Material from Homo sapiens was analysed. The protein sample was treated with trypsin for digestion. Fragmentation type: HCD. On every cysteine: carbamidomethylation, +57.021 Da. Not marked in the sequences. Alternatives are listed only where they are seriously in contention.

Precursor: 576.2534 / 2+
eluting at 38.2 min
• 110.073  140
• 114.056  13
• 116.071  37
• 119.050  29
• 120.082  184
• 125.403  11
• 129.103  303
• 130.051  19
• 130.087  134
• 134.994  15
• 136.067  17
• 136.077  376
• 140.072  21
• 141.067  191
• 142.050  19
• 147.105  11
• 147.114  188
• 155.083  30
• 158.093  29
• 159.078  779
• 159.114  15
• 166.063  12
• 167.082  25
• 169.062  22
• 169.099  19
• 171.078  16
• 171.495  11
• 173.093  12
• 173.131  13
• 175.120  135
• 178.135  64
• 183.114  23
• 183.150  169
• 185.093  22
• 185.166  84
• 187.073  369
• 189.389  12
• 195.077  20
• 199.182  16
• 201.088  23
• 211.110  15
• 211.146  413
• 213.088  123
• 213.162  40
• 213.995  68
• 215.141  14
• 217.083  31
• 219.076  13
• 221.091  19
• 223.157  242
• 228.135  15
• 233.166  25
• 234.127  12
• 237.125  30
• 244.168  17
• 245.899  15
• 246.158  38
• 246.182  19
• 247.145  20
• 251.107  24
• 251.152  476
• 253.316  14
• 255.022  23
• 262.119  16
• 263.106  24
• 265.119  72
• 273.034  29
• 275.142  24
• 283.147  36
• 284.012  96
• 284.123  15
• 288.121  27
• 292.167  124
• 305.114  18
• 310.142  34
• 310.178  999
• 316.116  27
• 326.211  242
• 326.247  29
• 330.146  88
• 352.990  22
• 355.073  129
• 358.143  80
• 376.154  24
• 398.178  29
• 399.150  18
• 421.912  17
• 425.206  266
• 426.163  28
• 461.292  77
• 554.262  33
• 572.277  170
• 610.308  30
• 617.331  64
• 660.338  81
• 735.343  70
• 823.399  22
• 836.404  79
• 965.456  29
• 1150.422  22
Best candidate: DAETYFN(+0.98)YK
ID confidence: high, 99%
Monoisotopic mass: 1150.4819 Da
Error: +9.0 ppm
Cleavages seen: 7 of 8
Protein's organism: Homo sapiens
Measured neutral mass: 1150.492 Da
Residues whose order the peaks leave open: D1-A2
Peak identities: y1+ = 147.114, y2+ = 310.178, y3+ = 425.206, y4+ = 572.277, y5+ = 735.343, b2+ = 187.073, b3+ = 316.116, y1-H2O+ = 129.103, y1-NH3+ = 130.087, y2-H2O+ = 292.167, y4-H2O+ = 554.262, b2-H2O+ = 169.062, b4-H2O+ = 399.150, a2+ = 159.078, a3+ = 288.121, int(AE-CO) = 173.093, int(AE) = 201.088, int(TY-CO) = 237.125, int(FN(+0.98)) = 263.106, int(TY) = 265.119, Imm-F = 120.082, Imm-Y = 136.077